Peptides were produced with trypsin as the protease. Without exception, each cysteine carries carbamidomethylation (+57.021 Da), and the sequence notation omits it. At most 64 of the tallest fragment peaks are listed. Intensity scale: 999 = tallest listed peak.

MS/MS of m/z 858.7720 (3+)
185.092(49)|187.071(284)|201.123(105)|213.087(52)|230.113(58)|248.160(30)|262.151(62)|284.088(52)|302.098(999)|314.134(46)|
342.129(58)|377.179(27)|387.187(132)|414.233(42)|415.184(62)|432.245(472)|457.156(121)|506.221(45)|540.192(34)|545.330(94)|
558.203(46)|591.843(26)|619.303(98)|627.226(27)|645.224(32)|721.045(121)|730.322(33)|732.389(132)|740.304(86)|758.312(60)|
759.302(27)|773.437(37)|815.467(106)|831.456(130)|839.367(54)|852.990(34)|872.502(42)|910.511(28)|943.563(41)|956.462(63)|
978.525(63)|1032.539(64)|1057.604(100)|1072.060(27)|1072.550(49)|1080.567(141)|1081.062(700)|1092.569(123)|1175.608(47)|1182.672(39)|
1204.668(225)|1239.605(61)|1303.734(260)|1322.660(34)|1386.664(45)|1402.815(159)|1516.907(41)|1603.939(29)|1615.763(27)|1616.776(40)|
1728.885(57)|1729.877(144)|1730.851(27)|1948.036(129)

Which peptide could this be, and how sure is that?
DADIPDEDTSLVVFNKGNVLPSTK
Confidence: almost certain, 99%

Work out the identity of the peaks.
185.092 PS internal, 187.071 b2, 201.123 SL internal, 213.087 PD internal, 248.160 y2, 284.088 b3-H2O, 302.098 b3, 342.129 PDE internal, 387.187 a4, 414.233 y4-H2O, 415.184 b4, 432.245 y4, 457.156 PDED internal, 545.330 y5, 558.203 PDEDT internal, 815.467 y8, 943.563 y9, 1057.604 y10, 1072.060 y20-NH3++, 1080.567 y20++, 1204.668 y11, 1303.734 y12, 1402.815 y13, 1948.036 y18

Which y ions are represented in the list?
y2, y4, y5, y8, y9, y10, y11, y12, y13, y18 and y20.

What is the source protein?
Heat shock protein Hsp88 (SMACR_01721, A0A8S8ZYJ1), residues 407 to 430.

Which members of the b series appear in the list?
b2, b3 and b4.

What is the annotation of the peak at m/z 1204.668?
What appears at m/z 1204.668 is y11, namely the last 11 residues (FNKGNVLPSTK), charge 1+.